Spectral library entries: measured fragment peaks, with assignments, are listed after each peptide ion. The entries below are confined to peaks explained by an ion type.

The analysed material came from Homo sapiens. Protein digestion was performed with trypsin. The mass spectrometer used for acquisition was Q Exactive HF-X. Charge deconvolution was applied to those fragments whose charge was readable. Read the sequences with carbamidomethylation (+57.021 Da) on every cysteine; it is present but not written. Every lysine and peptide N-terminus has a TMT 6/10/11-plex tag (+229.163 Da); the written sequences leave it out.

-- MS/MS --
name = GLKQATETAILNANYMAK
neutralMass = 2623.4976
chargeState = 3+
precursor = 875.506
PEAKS
136.076   0.06 Imm-Y
158.093   0.02 internal NA-CO
186.088   0.04 internal NA
228.135   0.03 internal LN
230.171   0.41 cleaved tag
287.194   0.02 b1
376.277   0.24 y1
400.277   0.02 b2
447.314   0.25 y2
578.355   0.20 y3
741.419   0.13 y4
757.535   0.03 b3
855.462   0.13 y5
857.599   0.04 a4
885.595   0.07 b4
926.499   0.10 y6
928.637   0.04 a5
956.632   0.09 b5
1023.518   0.03 y7-NH3
1029.684   0.03 a6
1040.541   0.13 y7
1057.679   0.11 b6
1136.601   0.03 y8-NH3
1153.625   0.11 y8
1158.729   0.09 a7
1186.723   0.34 b7
1259.776   0.11 a8
1269.761   0.11 b8-H2O
1287.771   0.63 b8
1330.814   0.17 a9
1340.797   0.22 b9-H2O
1358.809   1.00 b9
1443.898   0.08 a10
1471.893   0.42 b10
1584.978   0.11 b11
1699.020   0.11 b12
1770.057   0.05 b13
1884.102   0.02 b14
Conf.: very strong

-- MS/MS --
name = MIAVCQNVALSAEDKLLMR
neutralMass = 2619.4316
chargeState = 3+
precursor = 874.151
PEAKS
101.071   0.16 Imm-Q
102.055   0.09 Imm-E
133.043   0.20 Imm-C(cam)
175.119   0.30 y1
230.171   1.00 cleaved tag
243.110   0.06 internal QN
289.097   0.14 internal CQ
333.217   0.13 a1
361.212   0.32 b1
403.140   0.10 internal CQN
474.296   0.23 b2
545.333   0.48 b3
644.402   0.61 b4
804.433   0.23 b5
889.589   0.46 y5
932.492   0.10 b6
1004.618   0.09 y6
1046.534   0.19 b7
1145.601   0.12 b8
1204.698   0.06 y8
1291.727   0.23 y9
1404.810   0.17 y10
1475.848   0.25 y11
1574.914   0.07 y12
2147.158   0.05 y17
2184.197   0.15 b16-H2O
2620.441   0.48 precursor
Conf.: very strong